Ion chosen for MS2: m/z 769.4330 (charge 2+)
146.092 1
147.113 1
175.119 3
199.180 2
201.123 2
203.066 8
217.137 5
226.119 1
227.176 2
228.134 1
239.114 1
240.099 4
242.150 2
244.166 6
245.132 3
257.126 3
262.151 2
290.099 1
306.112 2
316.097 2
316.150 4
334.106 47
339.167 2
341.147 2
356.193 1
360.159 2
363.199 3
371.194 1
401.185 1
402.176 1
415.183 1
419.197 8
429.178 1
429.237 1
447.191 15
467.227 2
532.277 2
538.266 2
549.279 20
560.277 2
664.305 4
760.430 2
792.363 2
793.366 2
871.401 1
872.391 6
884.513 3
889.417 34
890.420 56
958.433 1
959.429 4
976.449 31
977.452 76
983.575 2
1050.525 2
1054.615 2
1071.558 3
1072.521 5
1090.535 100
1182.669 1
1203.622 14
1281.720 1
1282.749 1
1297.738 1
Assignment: QQVQAVIDADLLPK, probability 90%
Mods: none; Theoretical neutral mass: 1536.8512 Da; Share of listed intensity explained: 6%; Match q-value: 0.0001; Protein: Importin subunit alpha (LOC113493033, A0A7E5VE87); Location: 356-369; Taxon: Trichoplusia ni; Neutral mass: 1536.851 Da; Residues the ladder does not order: I7-L12
Identified fragments:
ion	m/z
y1	147.113
b2-H2O	239.114
b2-NH3	240.099
y2	244.166
b2	257.126
b3-NH3	339.167
b3	356.193
b4-NH3	467.227
b5-NH3	538.266
precursor-H2O(2+)	760.430
y8	884.513
y9	983.575
b10-H2O	1050.525
y10	1054.615
y11	1182.669

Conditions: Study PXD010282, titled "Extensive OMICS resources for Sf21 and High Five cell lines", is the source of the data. Organisms in this study: Spodoptera frugiperda and Trichoplusia ni. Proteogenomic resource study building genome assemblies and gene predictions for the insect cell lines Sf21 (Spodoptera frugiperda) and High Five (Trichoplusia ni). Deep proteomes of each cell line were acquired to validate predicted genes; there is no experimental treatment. Conditions of this sample: strain: High Five; material: cells; extract: tryptic peptides, high pH reversed-phase prefractionated; method: MaxQuant Andromeda peak list, HCD FTMS. The digestion used trypsin. Note that fragments of known charge are reported as if singly charged.